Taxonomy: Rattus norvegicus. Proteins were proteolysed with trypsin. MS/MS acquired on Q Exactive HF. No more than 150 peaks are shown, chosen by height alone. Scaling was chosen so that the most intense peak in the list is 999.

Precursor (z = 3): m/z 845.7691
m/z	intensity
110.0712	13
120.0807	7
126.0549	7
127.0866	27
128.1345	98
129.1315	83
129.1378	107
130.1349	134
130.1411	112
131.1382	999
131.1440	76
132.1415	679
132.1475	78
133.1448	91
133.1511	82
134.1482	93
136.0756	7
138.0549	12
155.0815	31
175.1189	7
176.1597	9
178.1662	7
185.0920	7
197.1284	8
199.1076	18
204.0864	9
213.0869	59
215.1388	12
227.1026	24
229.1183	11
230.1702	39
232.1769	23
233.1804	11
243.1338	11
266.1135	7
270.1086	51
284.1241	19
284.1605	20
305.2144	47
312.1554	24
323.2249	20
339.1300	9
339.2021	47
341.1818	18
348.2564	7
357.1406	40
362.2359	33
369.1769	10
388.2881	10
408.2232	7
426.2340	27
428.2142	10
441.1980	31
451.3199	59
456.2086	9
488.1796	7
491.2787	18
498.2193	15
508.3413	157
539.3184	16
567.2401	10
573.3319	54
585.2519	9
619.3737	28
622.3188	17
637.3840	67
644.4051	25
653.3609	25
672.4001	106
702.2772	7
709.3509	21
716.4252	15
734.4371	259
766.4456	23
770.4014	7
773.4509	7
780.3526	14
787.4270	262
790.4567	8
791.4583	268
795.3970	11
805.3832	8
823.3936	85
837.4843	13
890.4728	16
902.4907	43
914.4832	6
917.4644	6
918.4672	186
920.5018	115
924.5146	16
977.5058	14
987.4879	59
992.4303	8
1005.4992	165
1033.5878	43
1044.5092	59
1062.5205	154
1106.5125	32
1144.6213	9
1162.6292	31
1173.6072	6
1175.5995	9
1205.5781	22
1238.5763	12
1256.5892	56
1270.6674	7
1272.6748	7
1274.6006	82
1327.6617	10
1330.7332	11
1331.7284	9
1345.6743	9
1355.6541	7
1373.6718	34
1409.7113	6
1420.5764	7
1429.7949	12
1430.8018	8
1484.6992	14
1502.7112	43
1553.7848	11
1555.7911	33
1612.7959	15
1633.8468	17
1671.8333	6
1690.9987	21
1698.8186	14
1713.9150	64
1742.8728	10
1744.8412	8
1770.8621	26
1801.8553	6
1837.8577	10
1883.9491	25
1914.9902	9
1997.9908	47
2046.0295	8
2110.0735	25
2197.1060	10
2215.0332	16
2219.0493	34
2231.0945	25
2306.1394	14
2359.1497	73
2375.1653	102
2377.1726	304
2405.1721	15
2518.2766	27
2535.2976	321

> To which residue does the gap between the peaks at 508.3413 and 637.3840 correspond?
Observed difference: 129.0427. Matching residue: glutamate (E). Residue mass: 129.0426.

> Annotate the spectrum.
int(GP-CO) 127.0866
reporter ion 128.1345
reporter ion 129.1315
reporter ion 129.1378
reporter ion 130.1349
reporter ion 130.1411
reporter ion 131.1382
reporter ion 131.1440
reporter ion 132.1415
reporter ion 132.1475
reporter ion 133.1448
reporter ion 133.1511
reporter ion 134.1482
int(GP) 155.0815
int(PD-CO) 185.0920
int(PE-CO) 199.1076
int(PD) 213.0869
int(EI-CO) 215.1388
int(PE) 227.1026
int(VE) 229.1183
int(EI) 243.1338
int(EGP-H2O) 266.1135
int(GPD) 270.1086
int(EGP) 284.1241
whole tag 305.2144
int(PDV) 312.1554
int(SGPD) 357.1406
b(1) 362.2359
int(GPDV) 369.1769
int(PDVE) 441.1980
y(1) 451.3199
y(2) 508.3413
b(3) 573.3319
y(3)-H2O 619.3737
y(3) 637.3840
a(4) 644.4051
b(4) 672.4001
y(4)-H2O 716.4252
y(4) 734.4371
b(5)-NH3 770.4014
y(5)-H2O 773.4509
b(5) 787.4270
y(5) 791.4583
a(6) 890.4728
y(6)-H2O 902.4907
b(6) 918.4672
y(6) 920.5018
a(7) 977.5058
b(7)-H2O 987.4879
b(7) 1005.4992
y(7) 1033.5878
b(8)-H2O 1044.5092
b(8) 1062.5205
y(8)-H2O 1144.6213
y(8) 1162.6292
b(10)-H2O 1256.5892
b(10) 1274.6006
a(11) 1345.6743
b(11)-H2O 1355.6541
b(11) 1373.6718
b(12)-H2O 1484.6992
b(12) 1502.7112
b(14) 1744.8412
b(15) 1801.8553
p 2535.2976

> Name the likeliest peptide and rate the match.
[TMTpro]-GPNVDMSGPDVEIEGPEGK[TMTpro]
Estimated confidence: very strong
Lower-ranked matches: none

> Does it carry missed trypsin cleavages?
The peptide contains none.

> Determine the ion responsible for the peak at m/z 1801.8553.
The peak at m/z 1801.8553 belongs to b(15), i.e. the first 15 residues (GPNVDMSGPDVEIEG), charge 1+.